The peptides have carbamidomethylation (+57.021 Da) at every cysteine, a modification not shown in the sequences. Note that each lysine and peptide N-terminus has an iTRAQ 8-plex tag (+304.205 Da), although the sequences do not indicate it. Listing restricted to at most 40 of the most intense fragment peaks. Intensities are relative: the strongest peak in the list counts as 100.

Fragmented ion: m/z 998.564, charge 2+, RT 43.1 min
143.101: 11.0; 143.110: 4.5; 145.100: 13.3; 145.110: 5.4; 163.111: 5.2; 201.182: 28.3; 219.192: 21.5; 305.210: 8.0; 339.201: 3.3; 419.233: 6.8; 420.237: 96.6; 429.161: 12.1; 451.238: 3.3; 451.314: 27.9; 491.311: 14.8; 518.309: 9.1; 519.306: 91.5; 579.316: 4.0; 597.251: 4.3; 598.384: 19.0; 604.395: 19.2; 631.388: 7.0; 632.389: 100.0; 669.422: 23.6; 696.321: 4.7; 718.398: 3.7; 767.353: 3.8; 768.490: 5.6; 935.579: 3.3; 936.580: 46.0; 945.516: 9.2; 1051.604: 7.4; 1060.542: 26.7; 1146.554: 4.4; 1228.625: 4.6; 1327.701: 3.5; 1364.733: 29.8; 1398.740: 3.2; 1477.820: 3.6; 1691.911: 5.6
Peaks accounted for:
m/z 451.314: y1
m/z 598.384: y2
m/z 669.422: y3
m/z 768.490: y4
m/z 936.580: y6
m/z 1051.604: y7
m/z 1364.733: y10
m/z 1477.820: y11
m/z 420.237: b1
m/z 519.306: b2
m/z 632.389: b3
m/z 945.516: b6
m/z 1060.542: b7
m/z 1228.625: b9
m/z 1327.701: b10
m/z 1398.740: b11
m/z 491.311: a2
m/z 604.395: a3
m/z 339.201: internal-PAVA
m/z 429.161: internal-PTDD
m/z 597.251: internal-PTDDPA
m/z 305.210: whole tag
Plausible peptides: {"DVIPTDDPAVAFK": "99%"}
Modified residues: only the fixed ones; Molecular formula: C77[13C]14H146N20[15N]2O27; Matched intensity: 79%; Bond coverage: 9 of 12; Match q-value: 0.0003; Protein: Malate dehydrogenase, cytoplasmic (C7M84_020297, A0A3R7LXH7); Location: 66-78; Species: Penaeus vannamei; Precursor neutral mass: 1995.113 Da

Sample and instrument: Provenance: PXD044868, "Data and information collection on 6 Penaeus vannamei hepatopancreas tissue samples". The sample was sourced from Penaeus vannamei. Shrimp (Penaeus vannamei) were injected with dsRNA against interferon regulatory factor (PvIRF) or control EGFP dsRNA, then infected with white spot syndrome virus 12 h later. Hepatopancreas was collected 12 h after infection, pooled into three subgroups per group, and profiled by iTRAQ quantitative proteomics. Recorded for this sample: material: hepatopancreas; treatment: white spot syndrome virus infection; time: 12 h post infection. The proteins underwent trypsin digestion. Acquired on Q Exactive HF.